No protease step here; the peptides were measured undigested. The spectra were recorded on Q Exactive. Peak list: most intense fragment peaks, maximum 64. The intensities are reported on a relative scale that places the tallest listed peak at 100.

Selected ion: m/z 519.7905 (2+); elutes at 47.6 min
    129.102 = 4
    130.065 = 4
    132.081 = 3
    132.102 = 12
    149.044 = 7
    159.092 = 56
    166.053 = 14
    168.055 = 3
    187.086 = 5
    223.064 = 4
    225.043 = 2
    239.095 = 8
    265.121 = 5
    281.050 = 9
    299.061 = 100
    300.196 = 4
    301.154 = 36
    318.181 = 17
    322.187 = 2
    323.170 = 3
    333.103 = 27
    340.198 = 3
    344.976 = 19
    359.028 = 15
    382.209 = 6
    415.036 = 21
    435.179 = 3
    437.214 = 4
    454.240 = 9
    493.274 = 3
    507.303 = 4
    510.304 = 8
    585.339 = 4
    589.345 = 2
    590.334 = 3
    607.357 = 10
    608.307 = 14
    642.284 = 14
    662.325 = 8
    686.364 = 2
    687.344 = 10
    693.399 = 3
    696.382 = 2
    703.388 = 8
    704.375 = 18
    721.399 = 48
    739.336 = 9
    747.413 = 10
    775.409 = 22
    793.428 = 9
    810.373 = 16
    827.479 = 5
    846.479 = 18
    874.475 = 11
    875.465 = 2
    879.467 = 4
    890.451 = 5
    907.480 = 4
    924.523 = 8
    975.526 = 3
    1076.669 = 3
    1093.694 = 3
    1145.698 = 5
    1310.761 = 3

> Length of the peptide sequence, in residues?
The peptide has 9 residues.

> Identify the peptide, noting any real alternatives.
  NPKNPGLWL [firm, 99%]

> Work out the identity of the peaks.
| m/z | ion |
|---|---|
| 159.092 | immonium W |
| 721.399 | b7 |
| 704.375 | b7-NH3 |
| 318.181 | y2 |
| 132.102 | y1 |
| 607.357 | internal PKNPGL |
| 454.240 | b4 |
| 924.523 | y8 |
| 703.388 | b7-H2O |
| 382.209 | internal NPGL |
| 890.451 | b8-NH3 |
| 827.479 | y7 |
| 585.339 | y5 |
| 907.480 | b8 |
| 437.214 | b4-NH3 |
| 340.198 | b3 |
| 693.399 | a7 |
| 323.170 | b3-NH3 |
| 322.187 | b3-H2O |